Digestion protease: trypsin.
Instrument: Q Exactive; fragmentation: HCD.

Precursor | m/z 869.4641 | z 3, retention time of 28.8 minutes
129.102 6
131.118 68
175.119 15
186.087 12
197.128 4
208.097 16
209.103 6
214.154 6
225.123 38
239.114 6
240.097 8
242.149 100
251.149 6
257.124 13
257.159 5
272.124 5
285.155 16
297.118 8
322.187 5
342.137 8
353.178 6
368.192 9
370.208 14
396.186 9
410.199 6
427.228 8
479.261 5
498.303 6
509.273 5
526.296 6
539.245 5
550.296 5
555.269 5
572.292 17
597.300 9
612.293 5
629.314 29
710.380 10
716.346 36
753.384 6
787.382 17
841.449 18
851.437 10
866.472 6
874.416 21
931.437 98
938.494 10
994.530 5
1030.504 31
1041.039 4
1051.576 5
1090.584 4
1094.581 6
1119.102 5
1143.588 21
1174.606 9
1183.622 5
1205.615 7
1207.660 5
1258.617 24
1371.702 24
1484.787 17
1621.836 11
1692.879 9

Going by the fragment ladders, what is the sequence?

Precursor neutral mass is 2605.370 Da (m/z 869.4641, charge state 3+).

y ions, from the C-terminus, starting at water plus a proton (19.018):
y1 175.119: +156.101 = R
y(n) 572.292: +397.173 = an open gap
y(n) 629.314: +57.022 = G
y(n) 716.346: +87.032 = S
y(n) 787.382: +71.036 = A
y(n) 874.416: +87.034 = S
y(n) 931.437: +57.021 = G
y(n) 1030.504: +99.067 = V
y(n) 1143.588: +113.084 = L/I
y(n) 1258.617: +115.029 = D
y(n) 1371.702: +113.085 = L/I
y(n) 1484.787: +113.085 = L/I
y(n) 1621.836: +137.049 = H
y(n) 1692.879: +71.043 = A
Step from the last y ion to MH+: 913.50 = an open gap

Reading the b ions from the N-terminus, with a proton (1.007) as the start:
b2 242.149: +241.142 = a gap that may be L/I + Q (this step gives no order)
b3 370.208: +128.059 = Q
b4 427.228: +57.020 = G
b5 526.296: +99.068 = V

The complement of y 1692.879 lies 388.21 from b 526.296: an open gap

What the steps support is (241.142 Da)QGV(388.21 Da)AHLLDLVGSASG(397.173 Da)R; they leave the rest open. Any L could be I.

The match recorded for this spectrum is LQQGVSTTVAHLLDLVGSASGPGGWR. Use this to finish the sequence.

Gap 241.142 -> LQ (241.143)
Gap 388.21 -> STTV (388.196)
Gap 397.173 -> PGGW (397.175)
Calculated mass 2605.361 Da; observed 2605.370 Da.

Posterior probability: 99%
What each peak is:
y1: 175.119
y5: 572.292
y6: 629.314
y7: 716.346
y8: 787.382
y9: 874.416
y10: 931.437
y11: 1030.504
y12: 1143.588
y13: 1258.617
y14: 1371.702
y15: 1484.787
y16: 1621.836
y17: 1692.879
y21 2+: 1041.039
y22 2+: 1090.584
b2: 242.149
b3: 370.208
b4: 427.228
b5: 526.296
y5-NH3: 555.269
y6-NH3: 612.293
y19-NH3 2+: 938.494
y24-NH3 2+: 1174.606
b2-NH3: 225.123
b3-NH3: 353.178
b4-NH3: 410.199
b5-NH3: 509.273
a2: 214.154
a5: 498.303
int. QG: 186.087
int. AH: 209.103
int. HL: 251.149
int. QQ: 257.124
int. QGV: 285.155
int. AHL: 322.187
int. HLLD: 479.261